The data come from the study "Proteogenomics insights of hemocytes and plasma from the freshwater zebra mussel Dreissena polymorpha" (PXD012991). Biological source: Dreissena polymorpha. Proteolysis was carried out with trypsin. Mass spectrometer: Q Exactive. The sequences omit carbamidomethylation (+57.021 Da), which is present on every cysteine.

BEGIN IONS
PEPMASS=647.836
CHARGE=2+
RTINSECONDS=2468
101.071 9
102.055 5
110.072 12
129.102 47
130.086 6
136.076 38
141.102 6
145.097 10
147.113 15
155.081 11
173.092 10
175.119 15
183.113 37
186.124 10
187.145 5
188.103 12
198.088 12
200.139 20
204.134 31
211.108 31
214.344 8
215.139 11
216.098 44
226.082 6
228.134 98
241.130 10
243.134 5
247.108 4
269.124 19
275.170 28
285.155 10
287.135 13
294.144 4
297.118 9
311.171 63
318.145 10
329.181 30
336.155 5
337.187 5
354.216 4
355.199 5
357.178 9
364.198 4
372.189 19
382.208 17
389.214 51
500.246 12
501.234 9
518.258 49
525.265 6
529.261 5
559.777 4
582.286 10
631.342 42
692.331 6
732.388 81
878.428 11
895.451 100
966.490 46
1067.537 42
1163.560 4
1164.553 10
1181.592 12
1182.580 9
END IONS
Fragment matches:
m/z 102.055: Imm-E
m/z 129.102: y1-H2O
m/z 130.086: y1-NH3
m/z 136.076: Imm-Y
m/z 145.097: internal-TA-CO
m/z 147.113: y1
m/z 155.081: internal-TA-H2O
m/z 173.092: internal-TA
m/z 186.124: y2-H2O
m/z 187.145: internal-TL-CO
m/z 188.103: internal-NT-CO
m/z 198.088: internal-NT-H2O
m/z 200.139: a2
m/z 204.134: y2
m/z 211.108: b2-NH3
m/z 215.139: internal-TL
m/z 216.098: internal-NT
m/z 228.134: b2
m/z 243.134: internal-LE
m/z 269.124: internal-NTA-H2O
m/z 275.170: y3
m/z 287.135: internal-NTA
m/z 311.171: b3-H2O
m/z 318.145: internal-TAY-H2O
m/z 329.181: b3
m/z 336.155: internal-TAY
m/z 357.178: internal-LEN
m/z 372.189: y4-NH3
m/z 382.208: b4-H2O
m/z 389.214: y4
m/z 500.246: y5-H2O
m/z 501.234: y5-NH3
m/z 518.258: y5
m/z 525.265: y10-H2O^2+
m/z 582.286: y11-H2O^2+
m/z 631.342: y6
m/z 732.388: y7
m/z 878.428: y8-NH3
m/z 895.451: y8
m/z 966.490: y9
m/z 1067.537: y10
m/z 1163.560: y11-H2O
m/z 1164.553: y11-NH3
Proposed peptides:
* INTAYTLENAGK | confident
PTMs: none
Formula: C56H91N15O20
Matched intensity: 86%
Cleavages seen: 10 of 11
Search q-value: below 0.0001
Taxon: Dreissena polymorpha
Neutral mass: 1293.657 Da